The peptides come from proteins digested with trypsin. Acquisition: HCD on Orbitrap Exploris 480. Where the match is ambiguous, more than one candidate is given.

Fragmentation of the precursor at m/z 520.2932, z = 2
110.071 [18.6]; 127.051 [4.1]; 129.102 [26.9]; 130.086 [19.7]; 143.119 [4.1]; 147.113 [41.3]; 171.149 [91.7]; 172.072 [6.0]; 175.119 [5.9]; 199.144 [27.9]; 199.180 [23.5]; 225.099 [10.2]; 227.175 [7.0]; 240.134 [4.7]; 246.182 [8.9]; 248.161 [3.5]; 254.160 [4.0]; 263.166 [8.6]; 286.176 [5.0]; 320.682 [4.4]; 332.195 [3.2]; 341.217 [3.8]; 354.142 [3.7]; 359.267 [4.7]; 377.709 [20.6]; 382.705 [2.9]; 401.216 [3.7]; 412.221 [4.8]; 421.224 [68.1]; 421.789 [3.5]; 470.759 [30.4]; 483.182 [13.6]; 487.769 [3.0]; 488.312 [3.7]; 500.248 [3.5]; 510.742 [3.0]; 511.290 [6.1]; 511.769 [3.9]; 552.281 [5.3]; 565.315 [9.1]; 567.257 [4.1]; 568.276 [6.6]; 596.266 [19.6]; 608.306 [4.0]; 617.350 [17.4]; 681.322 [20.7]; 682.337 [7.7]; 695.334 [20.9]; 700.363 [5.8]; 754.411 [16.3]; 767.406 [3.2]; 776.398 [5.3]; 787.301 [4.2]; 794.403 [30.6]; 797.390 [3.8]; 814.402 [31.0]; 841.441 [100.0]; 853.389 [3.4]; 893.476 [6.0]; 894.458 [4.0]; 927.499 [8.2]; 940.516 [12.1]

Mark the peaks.
147.113 y1, 246.182 y2, 359.267 y3, 488.312 y4, 617.350 y5, 754.411 y6, 377.709 y6^2, 841.441 y7, 421.224 y7^2, 940.516 y8, 470.759 y8^2, 199.144 b2, 286.176 b3, 552.281 b5, 681.322 b6, 794.403 b7, 893.476 b8, 129.102 y1-18, 130.086 y1-17, 412.221 y7-18^2, 776.398 b7-18, 171.149 a2, 511.290 precursor-18^2, 225.099 internal-SH, 354.142 internal-SHE, 483.182 internal-SHEE, 110.071 imm H

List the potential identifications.
1. VVSHEEIVK, probability 0.99

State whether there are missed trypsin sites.
None.